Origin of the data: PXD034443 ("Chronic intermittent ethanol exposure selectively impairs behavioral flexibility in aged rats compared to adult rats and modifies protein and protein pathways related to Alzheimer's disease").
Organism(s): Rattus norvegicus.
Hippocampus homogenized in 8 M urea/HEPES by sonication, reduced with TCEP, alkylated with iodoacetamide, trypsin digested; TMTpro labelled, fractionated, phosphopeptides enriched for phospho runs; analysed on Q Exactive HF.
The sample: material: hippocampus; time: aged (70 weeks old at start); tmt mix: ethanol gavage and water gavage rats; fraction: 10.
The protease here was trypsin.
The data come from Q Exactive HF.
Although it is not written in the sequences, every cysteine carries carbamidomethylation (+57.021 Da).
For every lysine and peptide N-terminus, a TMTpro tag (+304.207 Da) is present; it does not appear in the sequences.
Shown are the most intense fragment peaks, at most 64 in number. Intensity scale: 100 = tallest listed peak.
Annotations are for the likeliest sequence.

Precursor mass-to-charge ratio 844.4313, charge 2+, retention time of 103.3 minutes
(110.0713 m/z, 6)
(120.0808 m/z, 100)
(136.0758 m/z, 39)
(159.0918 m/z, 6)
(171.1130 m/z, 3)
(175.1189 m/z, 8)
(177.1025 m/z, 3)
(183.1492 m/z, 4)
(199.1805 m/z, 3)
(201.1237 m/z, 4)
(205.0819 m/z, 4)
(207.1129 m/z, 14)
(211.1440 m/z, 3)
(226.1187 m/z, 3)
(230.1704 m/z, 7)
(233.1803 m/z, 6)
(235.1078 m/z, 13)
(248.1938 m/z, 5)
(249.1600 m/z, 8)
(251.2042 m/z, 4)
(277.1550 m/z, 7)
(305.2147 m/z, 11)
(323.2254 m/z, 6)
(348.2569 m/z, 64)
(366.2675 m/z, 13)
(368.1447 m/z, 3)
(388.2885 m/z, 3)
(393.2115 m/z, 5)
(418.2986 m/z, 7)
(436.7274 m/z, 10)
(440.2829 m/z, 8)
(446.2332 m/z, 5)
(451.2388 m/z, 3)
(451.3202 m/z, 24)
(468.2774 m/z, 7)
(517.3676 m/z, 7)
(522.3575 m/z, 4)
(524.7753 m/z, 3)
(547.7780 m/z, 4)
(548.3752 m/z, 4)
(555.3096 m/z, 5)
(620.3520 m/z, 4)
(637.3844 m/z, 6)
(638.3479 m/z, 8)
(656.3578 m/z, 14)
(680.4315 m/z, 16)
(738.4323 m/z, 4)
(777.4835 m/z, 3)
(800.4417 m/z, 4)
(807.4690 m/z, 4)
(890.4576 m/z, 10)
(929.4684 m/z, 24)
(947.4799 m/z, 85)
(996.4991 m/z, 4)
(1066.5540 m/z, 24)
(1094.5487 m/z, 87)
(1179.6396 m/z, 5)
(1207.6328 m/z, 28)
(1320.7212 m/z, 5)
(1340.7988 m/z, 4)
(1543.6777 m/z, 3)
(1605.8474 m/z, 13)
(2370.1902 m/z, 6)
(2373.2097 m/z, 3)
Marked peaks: y2 +AD 205.0819; y3 +Y 368.1447; b1 +Y 468.2774; b2 +S 555.3096; b3 +T 656.3578; b5 +FS 890.4576; b6 +G 947.4799; b7 +F 1094.5487; b8 +I 1207.6328; b9 +I 1320.7212; b3-H2O 638.3479; b6-H2O 929.4684; a1 440.2829; a7 1066.5540; a8 1179.6396; internal FS-CO 207.1129; internal FS 235.1078; internal IY-CO 249.1600; internal IY 277.1550; immonium F 120.0808; immonium Y 136.0758; intact tag 305.2147
Call: YSTFSGFIIYAD (almost certain, 99%)
Calculated mass: 1686.8466 Da
Protein: Adiponectin j (C1ql3, D4A3T5)
Residues the ladder does not order: F4-S5, A11-D12